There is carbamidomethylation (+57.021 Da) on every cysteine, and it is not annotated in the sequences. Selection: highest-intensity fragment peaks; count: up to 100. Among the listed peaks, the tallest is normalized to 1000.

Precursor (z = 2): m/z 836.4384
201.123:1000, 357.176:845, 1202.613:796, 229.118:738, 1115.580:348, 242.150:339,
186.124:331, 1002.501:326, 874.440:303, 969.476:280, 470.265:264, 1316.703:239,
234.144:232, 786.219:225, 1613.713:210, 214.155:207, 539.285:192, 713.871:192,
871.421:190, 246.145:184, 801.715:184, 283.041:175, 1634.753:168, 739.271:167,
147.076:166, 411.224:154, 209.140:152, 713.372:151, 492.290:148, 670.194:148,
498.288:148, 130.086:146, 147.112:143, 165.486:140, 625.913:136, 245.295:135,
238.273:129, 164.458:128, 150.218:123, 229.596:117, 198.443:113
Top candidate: DIQLSLQEFQHVSK
Estimated confidence: secure
Modifications: none | Precursor mass error: -0.3 ppm | Cleavages seen: 9 of 13 | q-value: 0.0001 | Source protein: Xanthine dehydrogenase/oxidase (LOC115577014, A0A671YSL1) | Protein's organism: Sparus aurata | Neutral mass: 1670.862 Da
What each peak is: 130.086 (y(1)-NH3+), 147.112 (y(1)+), 201.123 (a(2)+), 214.155 (IQ-CO internal), 229.118 (b(2)+), 234.144 (y(2)+), 242.150 (IQ internal), 357.176 (b(3)+), 470.265 (b(4)+), 539.285 (b(5)-H2O+), 713.372 (y(12)-H2O++), 713.871 (y(12)-NH3++), 874.440 (y(7)+), 1002.501 (y(8)+), 1115.580 (y(9)+), 1202.613 (b(10)+)

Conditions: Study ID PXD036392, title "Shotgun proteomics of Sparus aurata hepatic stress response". This sample is of Sparus aurata origin. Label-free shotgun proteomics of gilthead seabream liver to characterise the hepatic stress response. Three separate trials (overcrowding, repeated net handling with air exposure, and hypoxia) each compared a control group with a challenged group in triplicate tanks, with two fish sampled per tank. Sample conditions: material: liver; trial: overcrowding; time: 54 days. The peptides result from digestion with trypsin. The instrument in this experiment was Q Exactive.